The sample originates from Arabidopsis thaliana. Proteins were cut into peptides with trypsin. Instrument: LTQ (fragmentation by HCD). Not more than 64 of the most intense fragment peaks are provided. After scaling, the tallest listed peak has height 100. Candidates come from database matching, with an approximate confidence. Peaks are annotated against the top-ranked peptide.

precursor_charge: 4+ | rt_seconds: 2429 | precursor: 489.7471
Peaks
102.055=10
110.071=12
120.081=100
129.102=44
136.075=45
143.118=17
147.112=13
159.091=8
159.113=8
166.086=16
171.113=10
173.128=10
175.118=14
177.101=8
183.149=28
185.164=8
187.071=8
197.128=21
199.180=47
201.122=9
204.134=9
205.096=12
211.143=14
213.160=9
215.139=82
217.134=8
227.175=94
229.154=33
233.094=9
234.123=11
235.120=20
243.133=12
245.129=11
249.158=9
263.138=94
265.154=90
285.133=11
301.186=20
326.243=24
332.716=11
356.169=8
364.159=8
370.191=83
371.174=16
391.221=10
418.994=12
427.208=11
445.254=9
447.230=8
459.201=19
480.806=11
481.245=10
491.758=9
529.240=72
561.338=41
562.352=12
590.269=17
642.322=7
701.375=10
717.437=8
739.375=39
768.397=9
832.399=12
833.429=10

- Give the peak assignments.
  120.081 -> imm F, 136.075 -> imm Y, 129.102 -> y1-H2O, 301.186 -> y3, 590.269 -> b5, 147.112 -> y1, 110.071 -> imm H, 285.133 -> b2, 427.208 -> b4, 391.221 -> y7²⁺, 204.134 -> y2, 491.758 -> y9²⁺, 356.169 -> b3

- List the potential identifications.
  FHAAYVDAVSNPFHVPGK (near certain)

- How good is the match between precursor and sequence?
  The error is -4.9 ppm relative to the theoretical m/z of 489.7495.

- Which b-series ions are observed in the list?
  b2, b3, b4 and b5.

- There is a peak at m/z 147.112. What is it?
  m/z 147.112: y1, the last residue (K), charge 1+.